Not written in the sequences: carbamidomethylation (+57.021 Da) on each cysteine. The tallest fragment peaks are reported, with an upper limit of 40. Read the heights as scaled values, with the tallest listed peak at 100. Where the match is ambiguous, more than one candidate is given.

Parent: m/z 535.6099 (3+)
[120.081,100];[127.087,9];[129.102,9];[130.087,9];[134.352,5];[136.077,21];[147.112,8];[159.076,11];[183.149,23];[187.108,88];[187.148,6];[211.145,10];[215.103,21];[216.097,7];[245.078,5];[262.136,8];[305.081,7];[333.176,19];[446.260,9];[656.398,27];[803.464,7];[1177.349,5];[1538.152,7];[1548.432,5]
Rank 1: DVTGSQVDFPIIADK - confident
Calculated monoisotopic mass: 1603.8094 Da | Precursor error: -0.9 ppm | Cleavages seen: 7 of 14 | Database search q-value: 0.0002 | Protein: Thioredoxin domain-containing protein (SMACR_07435, A0A8S8ZLW2) | Protein positions: 93-107 | Protein's organism: Sordaria macrospora | Observed mass: 1603.808 Da | Residues whose order the peaks leave open: D1-V2, T3-D8, P10-I11
Fragment matches:
120.081 → Imm-F
129.102 → y1-H2O+
130.087 → y1-NH3+
147.112 → y1+
159.076 → internal-TG
183.149 → internal-PI-CO
187.108 → a2+
211.145 → internal-PI
215.103 → b2+
216.097 → internal-SQ
262.136 → y2+
333.176 → y3+
446.260 → y4+
656.398 → y6+
803.464 → y7+

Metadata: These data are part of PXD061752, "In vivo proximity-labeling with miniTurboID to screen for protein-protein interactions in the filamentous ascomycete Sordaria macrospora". Derived from Sordaria macrospora. Conditions of this sample: material: mycelium, biotin affinity-enriched proteins; medium: Biomalt maize medium. Peptides were generated by digestion with trypsin. Spectra were acquired on Q Exactive HF. Where isotope peaks gave a fragment's charge, it was converted to its singly charged m/z.